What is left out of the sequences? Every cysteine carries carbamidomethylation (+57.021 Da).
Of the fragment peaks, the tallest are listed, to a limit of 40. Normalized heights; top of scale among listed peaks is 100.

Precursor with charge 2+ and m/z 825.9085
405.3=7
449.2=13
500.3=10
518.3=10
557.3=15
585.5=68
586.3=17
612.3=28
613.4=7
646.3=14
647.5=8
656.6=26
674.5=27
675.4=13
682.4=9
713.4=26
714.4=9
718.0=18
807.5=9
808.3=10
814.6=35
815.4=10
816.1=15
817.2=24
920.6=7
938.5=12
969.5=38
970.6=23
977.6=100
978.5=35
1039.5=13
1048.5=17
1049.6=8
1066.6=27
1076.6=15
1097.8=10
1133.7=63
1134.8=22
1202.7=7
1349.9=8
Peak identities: b(4) at 405.3 | b(5)-H2O at 500.3 | b(5) at 518.3 | b(6)-H2O at 557.3 | y(5) at 585.5 | a(7) at 646.3 | b(7) at 674.5 | b(7)+i at 675.4 | y(6) at 713.4 | y(6)+i at 714.4 | y(13)²⁺ at 718.0 | y(7) at 814.6 | precursor-H2O²⁺ at 817.2 | b(9)-H2O at 920.6 | b(9) at 938.5 | y(8) at 977.6 | y(8)+i at 978.5 | b(10)-H2O at 1048.5 | b(10)-H2O+i at 1049.6 | b(10) at 1066.6 | y(9) at 1076.6 | y(10) at 1133.7 | y(10)+i at 1134.8
Putative IDs:
1) SEMGLGVYTQPIEAR 0.99
Formula: C71H115N19O24S
Monoisotopic mass: 1649.8083 Da
Error: -3.5 ppm
Share of listed intensity explained: 70%
Cleavages seen: 8 of 14
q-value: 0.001
Observed mass: 1649.802 Da
Residues whose order the peaks leave open: S1-E2, M3-G4, P11-R15

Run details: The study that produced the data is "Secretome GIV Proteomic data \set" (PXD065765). Sample conditions: organism: Grouper iridovirus; grouper (host cells); strain: grouper kidney (GK) cell line; material: culture supernatant (secretome); treatment: Grouper iridovirus infection; dose: MOI 0.1; time: 24 hours post infection; extract: 0.1 µm filtered, 3 kDa concentrated supernatant proteins. Enzymatic digestion was performed using trypsin. Setup: LTQ Orbitrap Velos, CID. MS2 resolution: low (0.5 m/z tolerance).